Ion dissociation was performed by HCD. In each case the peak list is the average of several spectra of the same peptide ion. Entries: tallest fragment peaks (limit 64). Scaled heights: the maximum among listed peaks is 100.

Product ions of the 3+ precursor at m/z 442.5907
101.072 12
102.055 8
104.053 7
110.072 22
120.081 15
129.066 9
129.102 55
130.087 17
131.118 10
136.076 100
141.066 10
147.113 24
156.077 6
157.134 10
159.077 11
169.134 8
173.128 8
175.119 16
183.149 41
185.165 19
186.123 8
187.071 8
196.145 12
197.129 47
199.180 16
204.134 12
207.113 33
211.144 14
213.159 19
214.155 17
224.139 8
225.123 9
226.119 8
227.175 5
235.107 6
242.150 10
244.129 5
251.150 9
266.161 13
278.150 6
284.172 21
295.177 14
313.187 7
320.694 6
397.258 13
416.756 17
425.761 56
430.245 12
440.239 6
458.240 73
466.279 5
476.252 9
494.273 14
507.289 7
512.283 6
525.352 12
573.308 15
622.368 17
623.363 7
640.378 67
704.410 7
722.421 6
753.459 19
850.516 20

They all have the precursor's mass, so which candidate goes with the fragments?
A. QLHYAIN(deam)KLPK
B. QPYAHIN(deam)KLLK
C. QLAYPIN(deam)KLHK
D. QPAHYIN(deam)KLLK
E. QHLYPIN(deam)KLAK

C; QLAYPIN(deam)KLHK.

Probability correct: 99%
Peaks accounted for: 136.076 imm. Y | 458.240 b4-18 | 640.378 y5 | 425.761 y7^2 | 129.102 y1-18 | 183.149 internal PI-28 | 207.113 internal AY-28 | 147.113 y1 | 110.072 imm. H | 284.172 y2 | 850.516 y7 | 753.459 y6 | 130.087 y1-17 | 214.155 a2 | 573.308 b5 | 211.144 internal PI | 295.177 b3-18 | 494.273 internal N(deam)KLH | 266.161 y2-18 | 397.258 y3 | 101.072 a1 | 525.352 y4 | 242.150 b2 | 476.252 b4 | 225.123 b2-17 | 251.150 internal LH | 224.139 b2-18 | 313.187 b3 | 507.289 y8^2 | 704.410 internal PIN(deam)KLH | 235.107 internal AY | 320.694 y5^2 | 244.129 internal N(deam)K